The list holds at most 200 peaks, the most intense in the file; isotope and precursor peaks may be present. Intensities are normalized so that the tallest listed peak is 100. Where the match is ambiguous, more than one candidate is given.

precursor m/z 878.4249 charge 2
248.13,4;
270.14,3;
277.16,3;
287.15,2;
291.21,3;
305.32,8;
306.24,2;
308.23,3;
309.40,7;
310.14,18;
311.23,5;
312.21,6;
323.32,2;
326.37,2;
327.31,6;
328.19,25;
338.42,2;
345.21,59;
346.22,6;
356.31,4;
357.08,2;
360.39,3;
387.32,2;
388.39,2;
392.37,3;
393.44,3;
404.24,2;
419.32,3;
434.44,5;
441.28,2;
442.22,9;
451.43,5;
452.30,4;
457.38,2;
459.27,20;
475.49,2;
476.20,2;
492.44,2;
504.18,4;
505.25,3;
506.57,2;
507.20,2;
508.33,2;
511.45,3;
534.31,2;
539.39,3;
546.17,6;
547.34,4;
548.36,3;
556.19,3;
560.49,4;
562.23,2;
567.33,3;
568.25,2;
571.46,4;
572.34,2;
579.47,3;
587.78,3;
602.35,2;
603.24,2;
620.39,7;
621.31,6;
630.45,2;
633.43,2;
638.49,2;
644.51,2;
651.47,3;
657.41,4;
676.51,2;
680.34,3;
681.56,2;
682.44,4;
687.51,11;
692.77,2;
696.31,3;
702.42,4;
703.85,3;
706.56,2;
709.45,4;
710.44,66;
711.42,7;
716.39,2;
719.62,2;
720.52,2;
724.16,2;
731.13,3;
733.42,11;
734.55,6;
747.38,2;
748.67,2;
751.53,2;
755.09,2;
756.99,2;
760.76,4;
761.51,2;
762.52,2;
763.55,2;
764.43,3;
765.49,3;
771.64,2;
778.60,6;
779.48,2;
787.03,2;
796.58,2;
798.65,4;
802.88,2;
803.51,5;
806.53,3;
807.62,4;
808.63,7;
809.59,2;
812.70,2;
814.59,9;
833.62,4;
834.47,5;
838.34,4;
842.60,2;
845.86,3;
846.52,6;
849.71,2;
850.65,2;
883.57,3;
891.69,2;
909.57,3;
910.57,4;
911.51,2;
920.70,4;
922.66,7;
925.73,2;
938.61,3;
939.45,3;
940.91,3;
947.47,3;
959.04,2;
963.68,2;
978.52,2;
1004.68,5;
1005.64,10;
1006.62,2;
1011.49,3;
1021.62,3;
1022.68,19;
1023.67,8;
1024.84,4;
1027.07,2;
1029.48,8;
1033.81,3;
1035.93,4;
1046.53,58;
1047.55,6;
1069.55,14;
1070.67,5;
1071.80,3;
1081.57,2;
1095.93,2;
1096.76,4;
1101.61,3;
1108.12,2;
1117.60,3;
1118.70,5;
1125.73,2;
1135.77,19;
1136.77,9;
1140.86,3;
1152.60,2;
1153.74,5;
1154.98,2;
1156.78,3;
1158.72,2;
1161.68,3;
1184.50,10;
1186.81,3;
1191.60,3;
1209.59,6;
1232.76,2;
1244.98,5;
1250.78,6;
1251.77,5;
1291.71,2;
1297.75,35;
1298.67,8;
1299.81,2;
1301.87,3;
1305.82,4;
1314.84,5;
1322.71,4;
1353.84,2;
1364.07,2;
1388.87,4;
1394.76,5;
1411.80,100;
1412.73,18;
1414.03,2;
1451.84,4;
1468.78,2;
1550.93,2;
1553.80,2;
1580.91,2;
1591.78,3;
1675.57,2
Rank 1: (+304.21)-ELYPDFDLNPND - very strong, 99%
Modifications: an iTRAQ 8-plex tag on the N-terminus; Theoretical neutral mass: 1754.8306 Da; Precursor error: +2.6 ppm; Matched intensity: 44%; Backbone bonds with an ion: 10 of 11; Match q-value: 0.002
Identified fragments:
b9: 1411.80
b3: 710.44
y3: 345.21
y9: 1046.53
b8: 1297.75
y3-NH3: 328.19
y4: 459.27
b9 M+1: 1412.73
b6: 1069.55
y6: 687.51
b7: 1184.50
y4-NH3: 442.22
y9-NH3: 1029.48
b8 M+1: 1298.67
b3 M+1: 711.42
y10: 1209.59
y9 M+1: 1047.55
b9-NH3: 1394.76
b6 M+1: 1070.67
y7: 834.47
b4: 807.62
a3: 682.44
y2: 248.13
y11: 1322.71
y10-H2O: 1191.60
y4-H2O: 441.28

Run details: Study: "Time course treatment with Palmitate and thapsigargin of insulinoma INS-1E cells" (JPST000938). Sample organism: Rattus rattus. Experimental condition: material: INS-1E insulinoma cells; strain: INS-1E. Proteins were digested with trypsin. Instrument: LTQ Orbitrap Velos, CID. The fragment scans are low resolution (about ±0.5 m/z).